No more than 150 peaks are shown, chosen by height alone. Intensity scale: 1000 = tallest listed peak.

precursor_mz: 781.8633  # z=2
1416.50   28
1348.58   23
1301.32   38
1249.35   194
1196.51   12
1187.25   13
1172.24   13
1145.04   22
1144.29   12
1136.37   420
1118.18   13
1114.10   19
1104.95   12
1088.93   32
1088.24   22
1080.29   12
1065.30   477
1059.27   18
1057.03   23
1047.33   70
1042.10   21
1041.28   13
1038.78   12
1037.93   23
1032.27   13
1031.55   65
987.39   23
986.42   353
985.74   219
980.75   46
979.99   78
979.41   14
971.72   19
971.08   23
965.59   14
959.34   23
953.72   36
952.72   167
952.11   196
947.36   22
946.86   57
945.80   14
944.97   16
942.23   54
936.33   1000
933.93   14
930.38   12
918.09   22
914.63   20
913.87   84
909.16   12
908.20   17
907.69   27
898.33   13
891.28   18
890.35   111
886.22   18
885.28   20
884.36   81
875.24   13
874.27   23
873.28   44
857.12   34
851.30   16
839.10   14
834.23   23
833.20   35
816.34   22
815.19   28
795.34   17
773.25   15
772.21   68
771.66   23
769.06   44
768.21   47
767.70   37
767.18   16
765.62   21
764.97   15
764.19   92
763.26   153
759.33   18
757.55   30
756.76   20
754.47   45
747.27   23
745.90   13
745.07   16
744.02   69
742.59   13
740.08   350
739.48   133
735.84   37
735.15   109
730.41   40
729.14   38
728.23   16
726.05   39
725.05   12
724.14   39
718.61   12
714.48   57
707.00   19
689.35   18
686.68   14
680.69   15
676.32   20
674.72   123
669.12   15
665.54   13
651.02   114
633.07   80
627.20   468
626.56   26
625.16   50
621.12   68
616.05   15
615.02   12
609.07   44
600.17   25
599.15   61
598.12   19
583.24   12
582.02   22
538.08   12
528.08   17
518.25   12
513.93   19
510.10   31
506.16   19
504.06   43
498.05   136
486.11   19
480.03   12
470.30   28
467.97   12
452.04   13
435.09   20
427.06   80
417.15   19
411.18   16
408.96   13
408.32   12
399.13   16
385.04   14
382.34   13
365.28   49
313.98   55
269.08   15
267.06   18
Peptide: DVVLAEPAFDDEDK [very strong]
Error: -1.7 ppm | Intensity explained: 41% | Species: Halobacterium salinarum | Precursor neutral mass: 1561.712 Da | Residues the ladder does not order: D1-V2, P7-A8, D10-E12
Annotated peaks: 313.98 -> b3+, 427.06 -> b4+, 470.30 -> a5+, 498.05 -> b5+, 599.15 -> a6+, 609.07 -> b6-H2O+, 621.12 -> y5+, 627.20 -> b6+, 674.72 -> y12++, 768.21 -> y6+, 936.33 -> y8+, 942.23 -> b9+, 1047.33 -> y9-H2O+, 1065.30 -> y9+, 1136.37 -> y10+, 1249.35 -> y11+, 1301.32 -> b12+, 1348.58 -> y12+, 1416.50 -> b13+

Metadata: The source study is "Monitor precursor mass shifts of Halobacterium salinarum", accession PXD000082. Organisms in this study: Halobacterium salinarum and Homo sapiens. Cells lysed; gas vesicles removed by flotation and ultracentrifugation (GV-depleted lysate); proteins trypsin-digested, C18 spin-column cleanup; LC-MS/MS on LTQ-Orbitrap XL, SEQUEST search. Recorded for this sample: strain: NRC-1; material: gas vesicle-depleted cell lysate; medium: complex Halobacterium medium with trace metals (CM+). Enzymatic digestion was performed using trypsin. The fragmentation method was CID. The fragment scans are low resolution (about ±0.5 m/z).